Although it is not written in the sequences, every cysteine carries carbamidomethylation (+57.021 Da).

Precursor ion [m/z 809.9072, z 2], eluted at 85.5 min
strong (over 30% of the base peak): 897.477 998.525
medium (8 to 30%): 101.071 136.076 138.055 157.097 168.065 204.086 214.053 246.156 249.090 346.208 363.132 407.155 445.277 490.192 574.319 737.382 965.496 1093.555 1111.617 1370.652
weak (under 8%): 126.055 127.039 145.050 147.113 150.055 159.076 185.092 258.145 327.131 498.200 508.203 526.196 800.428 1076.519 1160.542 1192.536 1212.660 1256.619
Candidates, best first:
1. YDQTLTPGPATIDAR (confidence 90%)
Mods: none
Molecular formula: C70H111N19O25
Calculated monoisotopic mass: 1617.7999 Da
Bond coverage: 6 of 14
Peak labels:
| m/z | ion |
|---|---|
| 101.071 | imm(Q) |
| 136.076 | imm(Y) |
| 246.156 | y2 |
| 407.155 | b3 |
| 490.192 | b4-H2O |
| 508.203 | b4 |
| 800.428 | y8 |
| 897.477 | y9 |
| 998.525 | y10 |
| 1111.617 | y11 |
| 1212.660 | y12 |
Likely interfering peptide: TM[+15.9949]NYQDIYEVAQK, 2+, precursor 809.87. Ions: y1 147.113, b2 249.090, y3 346.208, b3 363.132, y4 445.277, b4 526.196, y5 574.319, y6 737.382, y8 965.496, y9 1093.555, y10 1256.619, y11 1370.652

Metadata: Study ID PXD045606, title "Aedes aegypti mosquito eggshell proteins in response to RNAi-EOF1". Material from Aedes aegypti aegypti was analysed. Sample details: material: eggshell from mature ovarian follicles; extract: 6 M guanidine hydrochloride extraction, gel band; time: 4 days after blood meal. Protease: trypsin. Instrument: Q Exactive Plus.